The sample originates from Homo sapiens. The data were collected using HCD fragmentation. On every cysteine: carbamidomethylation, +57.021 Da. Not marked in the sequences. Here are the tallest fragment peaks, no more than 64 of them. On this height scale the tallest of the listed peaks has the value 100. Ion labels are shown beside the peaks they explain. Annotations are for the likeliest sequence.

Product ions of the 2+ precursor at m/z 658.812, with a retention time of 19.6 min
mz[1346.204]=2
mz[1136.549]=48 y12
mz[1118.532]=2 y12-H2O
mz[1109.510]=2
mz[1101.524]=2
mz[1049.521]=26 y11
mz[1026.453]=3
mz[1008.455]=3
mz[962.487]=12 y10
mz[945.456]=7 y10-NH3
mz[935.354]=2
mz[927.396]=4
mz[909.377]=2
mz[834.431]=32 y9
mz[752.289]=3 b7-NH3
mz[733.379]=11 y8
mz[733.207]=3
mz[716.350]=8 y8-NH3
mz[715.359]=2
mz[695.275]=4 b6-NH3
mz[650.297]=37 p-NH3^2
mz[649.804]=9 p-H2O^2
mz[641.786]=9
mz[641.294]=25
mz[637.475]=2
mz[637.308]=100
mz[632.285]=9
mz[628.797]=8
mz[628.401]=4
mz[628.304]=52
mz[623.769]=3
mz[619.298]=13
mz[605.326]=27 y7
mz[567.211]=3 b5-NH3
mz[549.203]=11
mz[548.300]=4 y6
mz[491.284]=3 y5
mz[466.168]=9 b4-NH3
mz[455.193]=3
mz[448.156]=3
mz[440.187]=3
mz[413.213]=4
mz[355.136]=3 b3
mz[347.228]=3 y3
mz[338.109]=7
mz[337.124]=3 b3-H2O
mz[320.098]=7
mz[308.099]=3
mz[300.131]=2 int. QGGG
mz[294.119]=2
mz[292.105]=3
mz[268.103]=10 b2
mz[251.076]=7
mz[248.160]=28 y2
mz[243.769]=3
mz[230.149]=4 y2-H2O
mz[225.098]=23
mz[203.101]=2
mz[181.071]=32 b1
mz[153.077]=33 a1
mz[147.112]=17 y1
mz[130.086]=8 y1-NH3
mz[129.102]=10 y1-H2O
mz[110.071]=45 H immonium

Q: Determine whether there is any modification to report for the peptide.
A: Yes, carbamylation on the N-terminus.

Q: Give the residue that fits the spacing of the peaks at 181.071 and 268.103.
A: Observed 87.032, residue mass 87.032, matched to serine (S).

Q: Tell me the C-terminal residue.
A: K = lysine.

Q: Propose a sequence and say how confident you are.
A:
* [Carbamyl]-HSSQTQGGGSVTK (high, 99%)

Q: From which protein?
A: Prelamin-A/C (LMNA, P02545), residues 405 to 417.

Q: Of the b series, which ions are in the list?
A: b1, b2 and b3.

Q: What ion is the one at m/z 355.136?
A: m/z 355.136 is b3: the first 3 residues (HSS), charge 1+.

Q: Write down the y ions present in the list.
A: y1, y2, y3, y5, y6, y7, y8, y9, y10, y11 and y12.